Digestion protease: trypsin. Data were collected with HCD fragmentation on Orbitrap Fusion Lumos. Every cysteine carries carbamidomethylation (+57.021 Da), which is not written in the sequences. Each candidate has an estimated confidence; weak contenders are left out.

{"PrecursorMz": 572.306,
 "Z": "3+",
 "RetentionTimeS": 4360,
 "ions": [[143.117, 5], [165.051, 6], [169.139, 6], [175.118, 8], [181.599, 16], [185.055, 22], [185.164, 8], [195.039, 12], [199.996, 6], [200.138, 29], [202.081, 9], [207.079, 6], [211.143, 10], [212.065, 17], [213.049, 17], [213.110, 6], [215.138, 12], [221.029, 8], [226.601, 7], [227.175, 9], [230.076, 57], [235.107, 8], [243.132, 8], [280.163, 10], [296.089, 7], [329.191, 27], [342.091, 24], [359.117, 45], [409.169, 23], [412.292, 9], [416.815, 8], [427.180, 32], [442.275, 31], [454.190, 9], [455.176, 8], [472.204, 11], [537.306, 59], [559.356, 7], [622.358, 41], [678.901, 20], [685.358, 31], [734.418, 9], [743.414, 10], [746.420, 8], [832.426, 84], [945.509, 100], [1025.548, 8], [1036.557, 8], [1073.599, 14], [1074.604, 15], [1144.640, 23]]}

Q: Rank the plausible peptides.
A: DNEIVAKLFNELGPR
Estimated probability: 99%

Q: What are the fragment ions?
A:
175.118  y1+
200.138  AK internal
202.081  a2+
212.065  b2-H2O+
213.049  b2-NH3+
215.138  EI-CO internal
230.076  b2+
243.132  EI internal
329.191  y3+
342.091  b3-NH3+
359.117  b3+
412.292  IVAK internal
442.275  y4+
454.190  b4-H2O+
455.176  b4-NH3+
472.204  b4+
537.306  y9++
622.358  y11++
678.901  y12++
685.358  y6+
734.418  y13-H2O++
743.414  y13++
832.426  y7+
945.509  y8+
1073.599  y9+
1074.604  y9+ iso1
1144.640  y10+

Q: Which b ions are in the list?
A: b2, b3 and b4.

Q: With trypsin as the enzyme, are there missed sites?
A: 1, namely after K7.

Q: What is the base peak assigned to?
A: Ion y8+ is the peak at m/z 945.509: the last 8 residues (LFNELGPR), charge 1+.